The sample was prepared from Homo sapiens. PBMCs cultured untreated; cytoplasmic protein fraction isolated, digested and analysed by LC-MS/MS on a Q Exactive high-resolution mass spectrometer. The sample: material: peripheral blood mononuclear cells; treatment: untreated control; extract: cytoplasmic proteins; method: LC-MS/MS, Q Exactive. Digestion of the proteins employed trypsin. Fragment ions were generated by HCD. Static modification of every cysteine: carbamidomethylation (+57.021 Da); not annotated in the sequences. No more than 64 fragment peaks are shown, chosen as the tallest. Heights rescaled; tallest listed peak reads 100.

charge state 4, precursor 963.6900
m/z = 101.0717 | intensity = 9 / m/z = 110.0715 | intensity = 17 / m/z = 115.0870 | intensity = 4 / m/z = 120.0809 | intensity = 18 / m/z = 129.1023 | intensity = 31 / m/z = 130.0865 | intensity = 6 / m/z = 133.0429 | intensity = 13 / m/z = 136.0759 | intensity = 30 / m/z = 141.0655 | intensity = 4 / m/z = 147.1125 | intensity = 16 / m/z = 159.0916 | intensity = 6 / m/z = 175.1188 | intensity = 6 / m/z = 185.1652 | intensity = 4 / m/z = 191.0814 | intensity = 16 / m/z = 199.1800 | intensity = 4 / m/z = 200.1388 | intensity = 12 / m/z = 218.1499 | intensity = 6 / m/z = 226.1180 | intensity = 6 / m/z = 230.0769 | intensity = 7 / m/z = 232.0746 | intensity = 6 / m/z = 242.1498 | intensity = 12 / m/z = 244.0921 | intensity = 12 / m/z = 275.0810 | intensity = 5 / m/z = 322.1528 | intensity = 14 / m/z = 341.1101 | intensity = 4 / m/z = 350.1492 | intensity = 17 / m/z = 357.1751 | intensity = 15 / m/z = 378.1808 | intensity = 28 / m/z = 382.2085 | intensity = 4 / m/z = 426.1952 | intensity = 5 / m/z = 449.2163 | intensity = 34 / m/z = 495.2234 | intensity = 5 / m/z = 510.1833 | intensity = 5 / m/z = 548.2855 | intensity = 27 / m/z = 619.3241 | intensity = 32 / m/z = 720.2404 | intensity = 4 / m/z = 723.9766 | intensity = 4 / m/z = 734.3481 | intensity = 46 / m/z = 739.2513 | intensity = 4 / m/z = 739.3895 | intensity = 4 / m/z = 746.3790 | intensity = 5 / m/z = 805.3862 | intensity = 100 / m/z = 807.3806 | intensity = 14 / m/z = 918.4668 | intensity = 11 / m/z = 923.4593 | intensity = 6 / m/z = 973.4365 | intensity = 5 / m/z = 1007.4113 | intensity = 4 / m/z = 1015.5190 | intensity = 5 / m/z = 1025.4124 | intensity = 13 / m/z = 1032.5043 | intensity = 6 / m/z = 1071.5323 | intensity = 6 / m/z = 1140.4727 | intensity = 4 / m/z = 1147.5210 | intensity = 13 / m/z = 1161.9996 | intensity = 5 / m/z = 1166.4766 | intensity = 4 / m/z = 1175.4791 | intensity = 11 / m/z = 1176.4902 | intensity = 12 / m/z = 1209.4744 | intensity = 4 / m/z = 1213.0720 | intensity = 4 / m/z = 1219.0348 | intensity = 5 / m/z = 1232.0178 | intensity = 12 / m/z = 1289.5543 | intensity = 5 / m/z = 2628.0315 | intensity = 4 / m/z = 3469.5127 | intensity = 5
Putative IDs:
- YWCNDGKTPGAVNACHLSCSALLQDNIADAVACAK isolated at M+1 - probable
Modifications: only the fixed ones; Formula: C161H252N48O54S4; Monoisotopic mass: 3849.7331 Da; From protein: Lysozyme C (LYZ, P61626); Location: 81-115
Peak assignments:
y1: 147.1125
y2: 218.1499
y3: 378.1808
y4: 449.2163
y5: 548.2855
y6: 619.3241
y7: 734.3481
y8: 805.3862
y9: 918.4668
y10: 1032.5043
y11: 1147.5210
b2: 350.1492
b3: 510.1833
b5: 739.2513
b8: 1025.4124
b21^2: 1175.4791
b22^2: 1232.0178
y1-18: 129.1023
y1-17: 130.0865
y2-18: 200.1388
b8-18: 1007.4113
b21-18^2: 1166.4766
a2: 322.1528
int. PGA: 226.1180
int. ND: 230.0769
int. AC: 232.0746
int. LQ: 242.1498
int. QD: 244.0921
int. CN: 275.0810
int. LQD: 357.1751
imm Q: 101.0717
imm H: 110.0715
imm C(cam): 133.0429
imm Y: 136.0759
imm W: 159.0916